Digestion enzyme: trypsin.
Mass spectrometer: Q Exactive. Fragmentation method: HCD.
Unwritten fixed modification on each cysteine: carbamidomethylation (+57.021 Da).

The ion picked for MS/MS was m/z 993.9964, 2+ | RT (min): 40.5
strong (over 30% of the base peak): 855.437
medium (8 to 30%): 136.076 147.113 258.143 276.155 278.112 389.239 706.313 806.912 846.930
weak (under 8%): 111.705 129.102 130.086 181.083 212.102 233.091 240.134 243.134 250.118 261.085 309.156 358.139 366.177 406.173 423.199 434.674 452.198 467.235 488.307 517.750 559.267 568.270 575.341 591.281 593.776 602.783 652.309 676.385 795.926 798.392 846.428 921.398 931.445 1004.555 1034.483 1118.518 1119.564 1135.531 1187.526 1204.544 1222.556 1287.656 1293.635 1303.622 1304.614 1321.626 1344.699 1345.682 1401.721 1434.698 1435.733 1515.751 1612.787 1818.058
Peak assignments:
| m/z | ion |
|---|---|
| 147.113 | y_1 +K |
| 276.155 | y_2 +E |
| 389.239 | y_3 +I |
| 488.307 | y_4 +V |
| 575.341 | y_5 +S |
| 676.385 | y_6 +T |
| 1004.555 | y_9 +TNL |
| 1344.699 | y_13 |
| 1401.721 | y_14 +G |
| 1515.751 | y_15 +N |
| 806.912 | y_16(2+) +P |
| 855.437 | y_17(2+) +P |
| 278.112 | b_2 +YN |
| 129.102 | y_1-H2O |
| 130.086 | y_1-NH3 |
| 258.143 | y_2-H2O |
| 798.392 | y_16-NH3(2+) |
| 846.428 | y_17-H2O(2+) |
| 846.930 | y_17-NH3(2+) |
| 261.085 | b_2-NH3 |
| 358.139 | b_3-NH3 |
| 250.118 | a_2 |
| 212.102 | int. NP |
| 243.134 | int. IE |
| 309.156 | int. NPP |
| 366.177 | int. PPNG |
| 423.199 | int. NPPN |
| 136.076 | Imm-Y |
Sequence: YNPPNGGPADTNLTSVIEK
Confidence: 0.99
Mods: none; Chemical formula: C86H135N23O31; Calculated monoisotopic mass: 1985.9694 Da; Precursor mass error: +4.4 ppm; Intensity explained: 69%; Bonds covered: 12 of 18; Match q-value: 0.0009; Residues the ladder does not order: Y1-N2, G7-D10, T11-L13